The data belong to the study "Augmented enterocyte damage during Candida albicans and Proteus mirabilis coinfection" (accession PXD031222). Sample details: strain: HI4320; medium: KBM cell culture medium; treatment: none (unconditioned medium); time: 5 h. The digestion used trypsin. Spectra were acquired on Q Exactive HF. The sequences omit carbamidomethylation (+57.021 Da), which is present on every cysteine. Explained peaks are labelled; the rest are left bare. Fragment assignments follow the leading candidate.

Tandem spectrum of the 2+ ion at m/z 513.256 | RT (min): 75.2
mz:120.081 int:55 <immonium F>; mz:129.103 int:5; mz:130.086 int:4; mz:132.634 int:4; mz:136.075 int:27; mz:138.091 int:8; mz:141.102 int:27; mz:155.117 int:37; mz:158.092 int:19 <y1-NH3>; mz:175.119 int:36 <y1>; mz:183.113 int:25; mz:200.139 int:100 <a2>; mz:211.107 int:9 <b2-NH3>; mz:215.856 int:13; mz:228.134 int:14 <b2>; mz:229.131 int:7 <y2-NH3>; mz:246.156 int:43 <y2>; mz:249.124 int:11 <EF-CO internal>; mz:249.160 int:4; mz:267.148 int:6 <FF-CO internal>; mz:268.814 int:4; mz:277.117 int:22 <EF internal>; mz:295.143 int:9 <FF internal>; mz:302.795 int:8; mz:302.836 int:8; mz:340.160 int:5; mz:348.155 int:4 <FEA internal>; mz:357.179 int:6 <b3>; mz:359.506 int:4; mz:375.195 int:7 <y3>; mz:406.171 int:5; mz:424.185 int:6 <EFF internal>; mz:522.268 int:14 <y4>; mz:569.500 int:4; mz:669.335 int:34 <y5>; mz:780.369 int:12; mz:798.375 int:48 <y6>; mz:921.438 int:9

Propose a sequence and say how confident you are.
NIEFFEAR (confident)

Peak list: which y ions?
y1, y2, y3, y4, y5 and y6.

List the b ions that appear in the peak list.
b2 and b3.

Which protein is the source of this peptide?
Large ribosomal subunit protein bL9 (rplI, B4F278, Proteus mirabilis), residues 43 to 50.